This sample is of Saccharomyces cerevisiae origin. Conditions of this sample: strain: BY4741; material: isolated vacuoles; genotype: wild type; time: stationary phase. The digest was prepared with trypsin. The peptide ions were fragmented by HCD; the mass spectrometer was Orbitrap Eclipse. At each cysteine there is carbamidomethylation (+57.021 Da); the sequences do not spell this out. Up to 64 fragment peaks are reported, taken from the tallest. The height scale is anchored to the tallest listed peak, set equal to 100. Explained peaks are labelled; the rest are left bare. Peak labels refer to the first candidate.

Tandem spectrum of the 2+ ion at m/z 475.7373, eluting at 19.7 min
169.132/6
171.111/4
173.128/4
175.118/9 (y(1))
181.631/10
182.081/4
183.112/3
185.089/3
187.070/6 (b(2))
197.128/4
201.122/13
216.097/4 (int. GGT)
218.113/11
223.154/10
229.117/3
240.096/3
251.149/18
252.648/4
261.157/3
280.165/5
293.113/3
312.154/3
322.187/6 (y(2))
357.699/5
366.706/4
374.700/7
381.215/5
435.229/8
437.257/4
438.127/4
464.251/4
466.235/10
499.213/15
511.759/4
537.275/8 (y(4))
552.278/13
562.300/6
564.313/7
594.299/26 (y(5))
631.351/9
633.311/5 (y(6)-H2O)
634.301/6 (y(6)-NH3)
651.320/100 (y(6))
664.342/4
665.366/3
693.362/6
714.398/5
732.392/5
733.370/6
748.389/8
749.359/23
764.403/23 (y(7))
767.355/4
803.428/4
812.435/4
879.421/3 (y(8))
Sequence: ADLGGTNFR
Confidence in the match: 99%
Runners-up: none
Mods: none | Theoretical neutral mass: 949.4617 Da | Error: -1.8 ppm | Intensity explained: 40% | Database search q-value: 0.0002 | Protein's organism: Saccharomyces cerevisiae | Specificity: one end was not made by the enzyme | Residues whose order the peaks leave open: T6-N7